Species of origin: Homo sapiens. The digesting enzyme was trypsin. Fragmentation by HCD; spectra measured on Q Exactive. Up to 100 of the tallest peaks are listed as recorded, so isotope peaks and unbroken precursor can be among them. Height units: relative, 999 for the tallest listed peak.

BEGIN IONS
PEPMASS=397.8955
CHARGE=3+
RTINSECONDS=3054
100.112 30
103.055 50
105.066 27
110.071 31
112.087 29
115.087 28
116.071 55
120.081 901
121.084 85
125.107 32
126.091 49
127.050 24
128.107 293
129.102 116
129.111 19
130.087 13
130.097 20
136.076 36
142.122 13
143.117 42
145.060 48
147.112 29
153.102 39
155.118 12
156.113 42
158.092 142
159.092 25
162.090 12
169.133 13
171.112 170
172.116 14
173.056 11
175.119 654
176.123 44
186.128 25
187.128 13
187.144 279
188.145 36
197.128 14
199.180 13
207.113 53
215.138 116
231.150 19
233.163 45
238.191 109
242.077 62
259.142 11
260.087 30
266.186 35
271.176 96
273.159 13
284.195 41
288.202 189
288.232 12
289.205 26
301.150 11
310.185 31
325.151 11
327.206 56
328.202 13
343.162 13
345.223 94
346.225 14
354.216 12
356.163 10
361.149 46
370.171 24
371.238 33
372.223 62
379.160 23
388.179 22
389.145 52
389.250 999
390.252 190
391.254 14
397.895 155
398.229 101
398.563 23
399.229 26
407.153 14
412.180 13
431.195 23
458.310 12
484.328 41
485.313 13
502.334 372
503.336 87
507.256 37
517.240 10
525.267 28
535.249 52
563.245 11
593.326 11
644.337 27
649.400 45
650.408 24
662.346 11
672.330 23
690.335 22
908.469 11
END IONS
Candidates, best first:
- [+42.0106]-IKDGSFITLR, 75%
- IK[+42.0106]DGSFITLR, 15%
From protein: Basic helix-loop-helix ARNT-like protein 1 (BMAL1, O00327)
Residues: 408-417
What each peak is (top candidate): 175.119 y1 | 288.202 y2 | 389.250 y3 | 502.334 y4 | 649.400 y5 | 908.469 y8 | 284.195 b2 | 690.335 b6 | 158.092 y1-NH3 | 271.176 y2-NH3 | 371.238 y3-H2O | 372.223 y3-NH3 | 484.328 y4-H2O | 485.313 y4-NH3 | 266.186 b2-H2O | 525.267 b5-H2O | 672.330 b6-H2O | 128.107 a1 | 662.346 a6 | 397.895 precursor 3+ | 127.050 internal GS-H2O | 145.060 internal GS | 173.056 internal DG | 187.144 internal IT-CO | 197.128 internal IT-H2O | 215.138 internal IT | 242.077 internal DGS-H2O | 260.087 internal DGS | 301.150 internal KDG | 388.179 internal KDGS | 407.153 internal DGSF | 112.087 imm. R-NH3 | 120.081 imm. F | 121.084 imm. F 13C | 129.111 a1 13C | 176.123 y1 13C | 188.145 internal IT-CO 13C | 289.205 y2 13C | 390.252 y3 13C | 391.254 y3 13C2 | 398.229 precursor 3+ 13C | 398.563 precursor 3+ 13C2 | 503.336 y4 13C | 650.408 y5 13C